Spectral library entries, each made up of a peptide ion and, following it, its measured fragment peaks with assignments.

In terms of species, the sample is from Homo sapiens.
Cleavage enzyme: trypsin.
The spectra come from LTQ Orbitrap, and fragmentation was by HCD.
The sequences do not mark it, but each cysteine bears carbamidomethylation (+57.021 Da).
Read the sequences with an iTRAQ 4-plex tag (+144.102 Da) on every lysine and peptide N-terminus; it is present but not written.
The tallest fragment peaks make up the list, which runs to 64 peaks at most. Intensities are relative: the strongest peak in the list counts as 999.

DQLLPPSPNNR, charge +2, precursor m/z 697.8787
101.088	50	?
110.071	45	?
120.081	37	?
127.086	42	?
129.066	35	?
129.102	40	?
141.102	34	?
143.081	64	?
145.108	58	tag ion
145.113	35	?
148.881	40	?
155.081	49	?
157.071	31	?
158.092	54	y1-NH3
167.081	34	?
169.133	33	?
171.076	70	?
175.119	104	y1
188.150	71	?
195.076	47	?
195.113	31	int PP
212.102	47	int PN
213.087	56	?
254.125	30	?
255.108	62	?
260.136	180	b1
272.135	296	y2-NH3
277.163	53	?
289.161	216	y2
291.215	144	?
348.235	76	?
360.200	66	a2
361.183	31	?
378.249	31	?
388.195	694	b2
388.268	36	?
419.273	31	?
424.220	37	?
445.253	36	?
455.275	50	?
465.280	54	?
473.284	536	a3
481.241	68	?
483.269	34	b3-H2O
494.224	74	?
500.253	68	y4
500.293	35	?
501.279	999	b3
549.781	40	?
564.331	37	?
573.349	42	?
586.368	117	a4
587.291	35	y5
614.363	411	b4
625.299	43	?
668.345	39	?
677.433	56	?
684.341	182	y6
689.369	112	parent-NH3++
721.362	35	?
764.368	115	y7-NH3
781.394	822	y7
782.388	452	?
894.480	32	y8
Conf.: 0.99

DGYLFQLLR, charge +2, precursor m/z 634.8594
101.087	131	?
103.054	235	?
110.071	160	?
112.087	67	imm(R-NH3)
120.081	492	imm(F)
129.102	52	?
130.064	73	?
132.080	78	?
136.076	233	imm(Y)
145.109	232	tag ion
156.113	63	?
158.092	107	y1-NH3
159.092	44	?
167.092	97	?
173.520	83	?
175.119	179	y1
188.152	342	?
233.164	47	?
259.150	45	?
260.136	267	b1
288.202	113	y2
291.215	354	?
301.198	45	?
309.279	442	?
317.156	112	b2
347.212	94	?
378.246	66	?
392.261	232	?
401.286	147	y3
404.300	132	?
434.214	170	?
438.282	59	?
443.274	46	?
452.226	999	a3
464.265	59	?
480.221	717	b3
503.294	45	?
512.315	67	y4-NH3
523.905	46	?
529.345	195	y4
555.328	46	?
556.357	76	?
565.310	135	a4
593.304	397	b4
604.382	43	?
618.358	191	?
620.654	71	?
620.982	56	?
625.852	172	parent-H2O++
626.353	186	parent-H2O++ isotope
664.332	65	?
676.415	470	y5
712.379	50	a5
714.354	50	?
740.377	133	b5
757.401	52	?
784.393	77	?
789.498	318	y6
868.431	96	b6
1009.581	165	y8
1124.612	130	?
1476.966	44	?
1571.108	49	?
1721.953	43	?
Conf.: 0.99